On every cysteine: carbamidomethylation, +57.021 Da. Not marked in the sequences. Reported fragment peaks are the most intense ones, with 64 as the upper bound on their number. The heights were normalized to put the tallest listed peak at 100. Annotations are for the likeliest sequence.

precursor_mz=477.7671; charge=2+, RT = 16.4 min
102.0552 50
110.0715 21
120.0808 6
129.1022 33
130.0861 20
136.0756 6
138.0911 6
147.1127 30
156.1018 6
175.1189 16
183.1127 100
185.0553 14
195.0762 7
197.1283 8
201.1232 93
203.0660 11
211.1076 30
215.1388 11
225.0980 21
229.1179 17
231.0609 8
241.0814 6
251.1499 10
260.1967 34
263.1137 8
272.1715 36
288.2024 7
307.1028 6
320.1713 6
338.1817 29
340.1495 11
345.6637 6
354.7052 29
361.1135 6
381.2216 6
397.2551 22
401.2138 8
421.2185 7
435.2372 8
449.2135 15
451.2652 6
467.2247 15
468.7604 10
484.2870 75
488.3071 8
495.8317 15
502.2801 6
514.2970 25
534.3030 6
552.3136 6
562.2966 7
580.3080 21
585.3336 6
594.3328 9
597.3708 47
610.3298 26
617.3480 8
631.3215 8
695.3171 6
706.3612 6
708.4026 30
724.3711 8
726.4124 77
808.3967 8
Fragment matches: a1 (102.0552), imm(H) (110.0715), y1-H2O (129.1022), y1-NH3 (130.0861), y1 (147.1127), a2 (201.1232), b2-H2O (211.1076), internal SH (225.0980), b2 (229.1179), internal HL (251.1499), y2 (260.1967), internal ISH-H2O (320.1713), internal ISH (338.1817), b3-H2O (340.1495), y6-H2O 2+ (354.7052), y3 (397.2551), internal ISHL (451.2652), internal EISH (467.2247), p-H2O 2+ (468.7604), y4 (484.2870), y5 (597.3708), y6-H2O (708.4026), y6 (726.4124)
Likeliest peptide: EVEISHLK - almost certain, 99%
Modified residues: none
Molecular formula: C42H71N11O14
Calculated monoisotopic mass: 953.5182 Da
Precursor mass error: +1.5 ppm
Organism: Homo sapiens
Precursor neutral mass: 953.520 Da
Residues the ladder does not order: E1-V2

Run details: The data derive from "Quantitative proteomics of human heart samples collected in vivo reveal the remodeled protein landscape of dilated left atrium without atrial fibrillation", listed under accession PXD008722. The sample is from Homo sapiens. Experimental condition: material: right atrium biopsy; clinical group: mitral valve regurgitation; fraction: 6. The peptides come from proteins digested with trypsin. Setup: Q Exactive, HCD.